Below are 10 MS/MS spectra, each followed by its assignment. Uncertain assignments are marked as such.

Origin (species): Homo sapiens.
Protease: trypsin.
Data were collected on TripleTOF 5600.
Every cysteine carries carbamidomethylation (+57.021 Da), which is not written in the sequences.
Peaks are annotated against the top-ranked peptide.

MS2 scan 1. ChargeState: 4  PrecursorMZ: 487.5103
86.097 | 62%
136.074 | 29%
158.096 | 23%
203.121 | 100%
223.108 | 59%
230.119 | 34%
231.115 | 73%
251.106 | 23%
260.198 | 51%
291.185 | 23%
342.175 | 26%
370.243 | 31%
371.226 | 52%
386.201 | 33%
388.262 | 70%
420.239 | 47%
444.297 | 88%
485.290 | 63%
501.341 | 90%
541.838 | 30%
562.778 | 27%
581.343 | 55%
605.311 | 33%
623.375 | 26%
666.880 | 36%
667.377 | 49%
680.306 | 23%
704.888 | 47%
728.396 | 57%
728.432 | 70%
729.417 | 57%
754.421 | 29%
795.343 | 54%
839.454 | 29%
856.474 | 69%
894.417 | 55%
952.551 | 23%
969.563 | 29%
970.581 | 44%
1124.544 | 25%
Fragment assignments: {"immonium L/I": 86.097, "immonium Y": 136.074, "y1-NH3": 158.096, "b2": 230.119, "y5++": 291.185, "y3-NH3": 370.243, "y7-NH3++": 420.239, "y4": 444.297, "y8++": 485.290, "y9++": 541.838, "y5": 581.343, "y10++": 623.375, "y11++": 666.880, "y11++ isotope": 667.377, "y6": 728.432, "y7-NH3": 839.454, "y7": 856.474, "y8-NH3": 952.551, "y8": 969.563}
Top hit: TQSGLQSYLLQFHGLVR (strong, 90%)
Mods: none
Bond coverage: 9 of 16
Residues whose order the peaks leave open: T1-Q2, S3-Q6, G14-R17

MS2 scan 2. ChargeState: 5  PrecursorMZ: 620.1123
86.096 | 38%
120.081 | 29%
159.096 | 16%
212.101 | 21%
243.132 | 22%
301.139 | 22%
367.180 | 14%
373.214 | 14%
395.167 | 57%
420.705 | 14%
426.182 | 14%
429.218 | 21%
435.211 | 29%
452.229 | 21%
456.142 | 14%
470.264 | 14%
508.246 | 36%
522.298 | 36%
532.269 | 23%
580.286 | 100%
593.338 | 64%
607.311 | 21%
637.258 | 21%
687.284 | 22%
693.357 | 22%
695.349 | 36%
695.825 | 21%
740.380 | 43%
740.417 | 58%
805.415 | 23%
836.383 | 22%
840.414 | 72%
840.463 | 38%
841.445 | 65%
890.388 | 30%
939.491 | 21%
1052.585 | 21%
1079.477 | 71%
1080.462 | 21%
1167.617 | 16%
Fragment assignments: {"immonium L/I": 86.096, "immonium F": 120.081, "b4": 395.167, "y3": 452.229, "y7++": 470.264, "b5": 508.246, "y4": 580.286, "b6": 607.311, "y5": 693.357, "y7": 939.491, "y8": 1052.585, "b10": 1079.477}
Top hit: DAAHLVNQDDPNVLEIWNLVFIQYNR (strong, 90%)
Mods: none
Bond coverage: 9 of 25
Residues whose order the peaks leave open: D1-H4, N7-D10, P11-N18, V20-F21, Y24-R26

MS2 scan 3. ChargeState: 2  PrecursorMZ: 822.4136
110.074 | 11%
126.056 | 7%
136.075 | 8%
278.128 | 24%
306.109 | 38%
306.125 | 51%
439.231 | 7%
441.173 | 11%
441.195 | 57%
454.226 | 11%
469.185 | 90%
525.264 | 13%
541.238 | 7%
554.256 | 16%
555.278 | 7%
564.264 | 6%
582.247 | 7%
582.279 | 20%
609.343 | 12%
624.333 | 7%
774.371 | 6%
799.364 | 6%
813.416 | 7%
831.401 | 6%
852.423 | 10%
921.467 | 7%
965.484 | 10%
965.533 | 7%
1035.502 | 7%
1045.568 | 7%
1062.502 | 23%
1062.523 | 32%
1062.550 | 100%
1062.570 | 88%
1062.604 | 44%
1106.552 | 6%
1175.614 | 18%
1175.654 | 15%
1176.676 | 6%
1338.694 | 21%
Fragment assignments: {"immonium Y": 136.075, "a3": 278.128, "b3": 306.125, "y3": 439.231, "b4": 469.185, "b5-H2O": 564.264, "y5": 609.343, "int. PLNEAV": 624.333, "parent-H2O++": 813.416, "y7": 852.423, "b9": 1035.502, "y9": 1062.550, "y10": 1175.654, "y11": 1338.694}
Top hit: (pyro)-QGHYLPLNEAVYTR (strong, 90%)
Mods: cyclisation to pyroglutamate on the N-terminus
Bond coverage: 6 of 13
Residues whose order the peaks leave open: Q1-H3, P6-L7, N8-E9, A10-V11, Y12-R14

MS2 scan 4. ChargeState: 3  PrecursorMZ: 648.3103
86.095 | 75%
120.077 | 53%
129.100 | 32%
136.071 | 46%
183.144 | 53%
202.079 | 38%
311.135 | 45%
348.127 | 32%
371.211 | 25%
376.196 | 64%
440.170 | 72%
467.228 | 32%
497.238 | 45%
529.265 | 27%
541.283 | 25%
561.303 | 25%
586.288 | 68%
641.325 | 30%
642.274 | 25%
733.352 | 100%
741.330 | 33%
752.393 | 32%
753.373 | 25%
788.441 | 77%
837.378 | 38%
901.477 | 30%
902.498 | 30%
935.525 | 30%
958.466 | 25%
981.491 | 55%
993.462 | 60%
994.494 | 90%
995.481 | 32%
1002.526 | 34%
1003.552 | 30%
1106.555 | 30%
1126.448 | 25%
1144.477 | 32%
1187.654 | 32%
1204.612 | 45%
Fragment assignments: {"immonium L/I": 86.095, "b2": 202.079, "y7++": 497.238, "y4": 586.288, "y5": 733.352, "b7": 837.378, "y7": 993.462, "y8": 1106.555}
Top hit: SNYFEVPLPYFEYFK (strong, 90%)
Mods: none
Bond coverage: 5 of 14
Residues whose order the peaks leave open: S1-N2, Y3-P7, P9-Y10, E12-K15

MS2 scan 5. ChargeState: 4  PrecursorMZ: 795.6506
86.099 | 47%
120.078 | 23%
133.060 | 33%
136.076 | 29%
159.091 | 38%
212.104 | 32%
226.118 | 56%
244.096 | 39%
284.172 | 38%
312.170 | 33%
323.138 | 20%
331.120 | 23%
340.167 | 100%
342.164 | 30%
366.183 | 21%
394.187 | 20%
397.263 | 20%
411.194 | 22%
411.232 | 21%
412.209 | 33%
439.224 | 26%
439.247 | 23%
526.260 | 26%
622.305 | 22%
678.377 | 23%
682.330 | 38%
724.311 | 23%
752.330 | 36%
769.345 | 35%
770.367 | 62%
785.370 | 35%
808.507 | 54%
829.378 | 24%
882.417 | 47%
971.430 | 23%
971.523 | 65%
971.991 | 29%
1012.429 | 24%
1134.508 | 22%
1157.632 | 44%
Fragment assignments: {"immonium L/I": 86.099, "immonium Y": 136.076, "immonium W": 159.091, "b2": 244.096, "y2": 284.172, "b3-H2O": 323.138, "y3": 397.263, "int. PQNVS": 526.260, "int. PNYWY": 724.311, "b7-NH3": 752.330, "b7": 769.345, "y7": 808.507, "b9": 1012.429, "y9": 1157.632}
Top hit: DQPQNVSENLLPQNAPNYWYLQGLIHK (strong, 90%)
Mods: none
Bond coverage: 7 of 26
Residues whose order the peaks leave open: D1-Q2, P3-S7, E8-N9, L10-Y18, W19-Y20, L21-L24, H26-K27

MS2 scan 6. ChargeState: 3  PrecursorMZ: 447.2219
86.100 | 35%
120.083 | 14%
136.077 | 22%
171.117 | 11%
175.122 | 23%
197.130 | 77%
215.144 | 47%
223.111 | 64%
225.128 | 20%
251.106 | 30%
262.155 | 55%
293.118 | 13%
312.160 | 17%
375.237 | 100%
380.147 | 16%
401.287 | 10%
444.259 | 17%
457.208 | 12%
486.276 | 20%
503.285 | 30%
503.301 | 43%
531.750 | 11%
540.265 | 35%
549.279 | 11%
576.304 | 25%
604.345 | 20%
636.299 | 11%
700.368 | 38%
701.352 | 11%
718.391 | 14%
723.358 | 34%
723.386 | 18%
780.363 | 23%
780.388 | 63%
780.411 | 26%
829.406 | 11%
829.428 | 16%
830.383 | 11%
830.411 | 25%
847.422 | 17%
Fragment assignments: {"immonium L/I": 86.100, "immonium Y": 136.077, "y1": 175.122, "a2": 215.144, "int. SY-CO": 223.111, "b2-H2O": 225.128, "int. SY": 251.106, "y2": 262.155, "int. YE": 293.118, "b3-H2O": 312.160, "y3": 375.237, "int. SYE": 380.147, "y4-NH3": 486.276, "y4": 503.301, "y9-H2O++": 540.265, "y9++": 549.279, "y5": 604.345, "y6-H2O": 700.368, "y6-NH3": 701.352, "y6": 718.391, "y7-H2O": 829.406, "y7-NH3": 830.411, "y7": 847.422}
Top hit: EISYENTQISR (very strong, 99%)
Mods: none
Bond coverage: 8 of 10
Residues whose order the peaks leave open: E1-I2, S3-Y4

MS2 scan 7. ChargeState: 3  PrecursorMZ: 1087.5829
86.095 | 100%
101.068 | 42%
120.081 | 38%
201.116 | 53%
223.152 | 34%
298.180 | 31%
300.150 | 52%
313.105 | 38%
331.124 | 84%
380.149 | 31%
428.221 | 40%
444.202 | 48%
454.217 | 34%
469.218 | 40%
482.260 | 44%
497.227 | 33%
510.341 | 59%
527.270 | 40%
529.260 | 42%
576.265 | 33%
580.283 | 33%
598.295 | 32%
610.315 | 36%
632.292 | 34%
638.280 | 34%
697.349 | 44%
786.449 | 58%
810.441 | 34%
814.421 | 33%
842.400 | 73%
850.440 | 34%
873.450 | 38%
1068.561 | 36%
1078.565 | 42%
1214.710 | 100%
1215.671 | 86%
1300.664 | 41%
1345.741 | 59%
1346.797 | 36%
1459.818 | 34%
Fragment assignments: {"immonium L/I": 86.095, "immonium F": 120.081, "b3": 331.124, "b4": 444.202, "b5-H2O": 497.227, "y4": 510.341, "y6": 786.449, "y10": 1214.710, "y11": 1345.741}
Top hit: DSQIADILSTSGTVVTITIMPAFIFEHIIK (weak, 60%)

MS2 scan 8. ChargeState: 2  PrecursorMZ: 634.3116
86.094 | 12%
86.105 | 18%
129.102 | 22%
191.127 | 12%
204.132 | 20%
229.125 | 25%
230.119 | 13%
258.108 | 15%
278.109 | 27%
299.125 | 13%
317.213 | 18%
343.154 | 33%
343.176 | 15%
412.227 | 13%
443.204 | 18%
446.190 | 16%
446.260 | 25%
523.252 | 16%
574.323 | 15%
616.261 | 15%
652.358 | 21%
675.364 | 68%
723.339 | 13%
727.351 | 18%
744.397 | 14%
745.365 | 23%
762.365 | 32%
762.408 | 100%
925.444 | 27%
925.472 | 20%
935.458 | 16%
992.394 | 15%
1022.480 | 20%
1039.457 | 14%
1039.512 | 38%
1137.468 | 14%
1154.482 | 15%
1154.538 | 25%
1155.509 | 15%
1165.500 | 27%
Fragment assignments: {"immonium L/I": 86.094, "y1-H2O": 129.102, "y2": 204.132, "int. QE": 258.108, "y3": 317.213, "int. STQE": 446.190, "y4": 446.260, "y5": 574.323, "y6": 675.364, "y7-H2O": 744.397, "y7-NH3": 745.365, "y7": 762.408, "y8": 925.472, "y9-NH3": 1022.480, "y9": 1039.512, "y10": 1154.538}
Top hit: LDNYSTQELGK (very strong, 99%)
Mods: none
Bond coverage: 9 of 10
Residues whose order the peaks leave open: G10-K11

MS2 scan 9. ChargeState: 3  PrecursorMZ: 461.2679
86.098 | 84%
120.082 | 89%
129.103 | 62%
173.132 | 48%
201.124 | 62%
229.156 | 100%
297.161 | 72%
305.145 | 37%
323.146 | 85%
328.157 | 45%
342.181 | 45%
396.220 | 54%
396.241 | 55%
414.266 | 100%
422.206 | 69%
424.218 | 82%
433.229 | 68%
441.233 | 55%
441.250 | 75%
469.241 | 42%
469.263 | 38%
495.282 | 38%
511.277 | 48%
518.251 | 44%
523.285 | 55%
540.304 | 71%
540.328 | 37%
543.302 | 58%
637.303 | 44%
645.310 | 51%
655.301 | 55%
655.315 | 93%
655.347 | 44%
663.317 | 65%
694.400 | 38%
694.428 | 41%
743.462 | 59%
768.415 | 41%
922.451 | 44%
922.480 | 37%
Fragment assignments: {"immonium L/I": 86.098, "y2": 229.156, "b4": 342.181, "y4": 414.266, "b5-NH3": 424.218, "b5": 441.250, "b6-NH3": 523.285, "b6": 540.304}
Top hit: LGGNVVVSLEGKPL (strong, 90%)
Mods: none
Bond coverage: 5 of 13
Residues whose order the peaks leave open: L1-N4, V7-E10, G11-K12, P13-L14

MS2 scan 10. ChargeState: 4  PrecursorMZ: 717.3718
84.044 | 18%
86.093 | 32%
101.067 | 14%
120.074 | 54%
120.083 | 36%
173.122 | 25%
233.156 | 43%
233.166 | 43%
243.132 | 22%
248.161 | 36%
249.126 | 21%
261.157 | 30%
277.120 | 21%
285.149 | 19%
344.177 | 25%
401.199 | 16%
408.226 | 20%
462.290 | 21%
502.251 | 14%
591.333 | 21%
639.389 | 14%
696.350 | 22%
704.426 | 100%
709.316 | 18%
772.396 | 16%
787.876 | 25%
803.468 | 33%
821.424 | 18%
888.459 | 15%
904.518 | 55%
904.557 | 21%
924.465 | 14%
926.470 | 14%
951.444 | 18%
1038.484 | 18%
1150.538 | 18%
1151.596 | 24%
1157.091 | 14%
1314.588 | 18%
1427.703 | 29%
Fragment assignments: {"immonium E-H2O": 84.044, "immonium F": 120.083, "a2": 233.166, "y2": 248.161, "b2": 261.157, "int. SLEA": 401.199, "b3": 408.226, "y4": 462.290, "y5": 591.333, "y6": 704.426, "b14++": 787.876, "y8": 904.518, "y21-NH3++": 1157.091}
Top hit: LFFESLEAQGSHLDIFQTVLETITK (strong, 90%)
Mods: none
Bond coverage: 8 of 24
Residues whose order the peaks leave open: L1-F2, E4-D14, I15-Q17, T18-V19, T22-I23, T24-K25